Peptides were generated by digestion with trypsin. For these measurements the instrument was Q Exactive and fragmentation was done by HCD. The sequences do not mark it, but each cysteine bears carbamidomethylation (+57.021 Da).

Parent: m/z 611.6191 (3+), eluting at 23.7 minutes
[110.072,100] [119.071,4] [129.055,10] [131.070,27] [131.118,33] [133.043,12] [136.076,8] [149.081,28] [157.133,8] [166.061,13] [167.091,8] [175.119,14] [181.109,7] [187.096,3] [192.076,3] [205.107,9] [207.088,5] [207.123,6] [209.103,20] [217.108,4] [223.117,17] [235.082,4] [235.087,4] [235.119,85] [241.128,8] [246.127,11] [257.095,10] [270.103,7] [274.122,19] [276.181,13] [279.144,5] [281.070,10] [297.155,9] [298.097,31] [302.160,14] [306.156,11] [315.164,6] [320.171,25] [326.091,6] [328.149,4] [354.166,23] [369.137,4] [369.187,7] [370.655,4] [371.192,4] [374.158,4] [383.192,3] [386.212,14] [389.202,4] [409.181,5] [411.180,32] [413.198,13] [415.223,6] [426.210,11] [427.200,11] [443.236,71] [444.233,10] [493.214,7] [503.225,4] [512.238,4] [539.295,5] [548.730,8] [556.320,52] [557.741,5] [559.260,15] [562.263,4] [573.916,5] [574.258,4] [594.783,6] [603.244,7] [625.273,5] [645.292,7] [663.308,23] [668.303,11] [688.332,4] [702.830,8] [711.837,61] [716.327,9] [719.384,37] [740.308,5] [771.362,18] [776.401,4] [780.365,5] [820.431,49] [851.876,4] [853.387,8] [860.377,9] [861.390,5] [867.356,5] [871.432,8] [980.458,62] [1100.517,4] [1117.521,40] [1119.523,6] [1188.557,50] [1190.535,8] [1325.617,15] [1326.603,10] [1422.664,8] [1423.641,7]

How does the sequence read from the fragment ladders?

With m/z 611.6191 and charge 3+, the precursor has a neutral mass of 1831.835 Da.

Series: y; read from: C-terminus; start: water plus a proton (19.018):
y1 175.119: +156.101 = R
y3 386.212: +211.093 = a gap that may be N + P (this step gives no order)
y4 443.236: +57.024 = G
y5 556.320: +113.084 = L/I
y6 719.384: +163.064 = Y
y7 820.431: +101.047 = T
y8 980.458: +160.027 = C(+57.02)
y9 1117.521: +137.063 = H
y10 1188.557: +71.036 = A
y11 1325.617: +137.060 = H
y12 1422.664: +97.047 = P
From the final y ion to the full peptide (MH+): 410.18 = an unassigned stretch

Start at 1.007 (a proton) and follow the b series from the N-terminus:
b2 274.122: +273.115 = a gap that may be C(+57.02) + L/I, or S + W (this step gives no order)
b3 411.180: +137.058 = H
b5 645.292: +234.112 = a gap that may be A + Y, or F + S, or H + P (this step gives no order)
b6 716.327: +71.035 = A
b7 853.387: +137.060 = H

Putting the steps together: {273.115}HPHAHCTYLG{211.093}R. This is not a full sequence. Each L may be isoleucine.

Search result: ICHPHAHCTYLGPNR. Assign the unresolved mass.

Gap 273.115 -> IC[Carbamidomethyl] (273.115)
Gap 211.093 -> PN (211.096)
The whole peptide comes to 1831.836 Da, against 1831.835 measured.

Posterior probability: 99%
Explained peaks: imm(H) = 110.07 | internal HP = 235.12 | y4 = 443.24 | y8 = 980.46 | y12^2 = 711.84 | y5 = 556.32 | y10 = 1188.56 | y7 = 820.43 | y9 = 1117.52 | y6 = 719.38 | b3 = 411.18 | internal CH = 298.10 | y11^2 = 663.31 | internal HA = 209.10 | b2 = 274.12 | y13-18^2 = 771.36 | y9^2 = 559.26 | y11 = 1325.62 | y3 = 386.21 | y1 = 175.12 | imm(C(cam)) = 133.04 | internal PHA = 306.16 | b7^2 = 427.20 | a2 = 246.13 | y4-17 = 426.21 | y14^2 = 860.38 | b6 = 716.33 | y12 = 1422.66 | y12-18^2 = 702.83 | b9-18^2 = 548.73 | imm(Y) = 136.08 | b7 = 853.39 | y3-17 = 369.19 | internal PHAHC = 603.24 | internal HA-28 = 181.11 | internal CH-28 = 270.10 | b5 = 645.29 | y10^2 = 594.78 | internal HP-28 = 207.12 | b9^2 = 557.74 | y13^2 = 780.37 | y5-17 = 539.30 | y14-17^2 = 851.88 | a6 = 688.33 | internal AHC = 369.14